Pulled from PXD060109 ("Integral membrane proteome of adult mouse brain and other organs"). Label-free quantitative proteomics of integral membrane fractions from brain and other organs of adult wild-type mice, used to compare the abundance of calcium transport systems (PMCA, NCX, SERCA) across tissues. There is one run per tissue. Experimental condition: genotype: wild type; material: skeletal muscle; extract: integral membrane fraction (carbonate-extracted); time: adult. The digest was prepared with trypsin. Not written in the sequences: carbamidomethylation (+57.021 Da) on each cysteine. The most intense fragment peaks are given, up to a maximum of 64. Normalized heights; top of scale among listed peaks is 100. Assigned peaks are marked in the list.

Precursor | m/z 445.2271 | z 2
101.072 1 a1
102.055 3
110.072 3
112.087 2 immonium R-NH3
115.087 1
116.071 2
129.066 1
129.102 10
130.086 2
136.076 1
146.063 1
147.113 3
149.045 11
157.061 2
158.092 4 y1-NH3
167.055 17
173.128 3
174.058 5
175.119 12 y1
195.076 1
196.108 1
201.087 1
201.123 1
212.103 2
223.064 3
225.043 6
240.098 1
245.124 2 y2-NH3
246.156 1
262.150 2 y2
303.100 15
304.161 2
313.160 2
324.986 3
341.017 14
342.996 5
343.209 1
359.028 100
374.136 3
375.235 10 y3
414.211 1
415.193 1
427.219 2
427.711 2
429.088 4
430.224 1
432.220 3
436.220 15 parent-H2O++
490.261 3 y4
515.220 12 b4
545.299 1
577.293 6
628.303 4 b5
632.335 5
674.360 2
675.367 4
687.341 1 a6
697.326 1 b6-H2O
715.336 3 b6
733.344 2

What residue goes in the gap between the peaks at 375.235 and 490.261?
A residue mass of 115.027, that of aspartate (D), matches the observed gap of 115.026.

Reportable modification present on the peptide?
No modifications to list.

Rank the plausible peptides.
QDRDLSR, probability 95%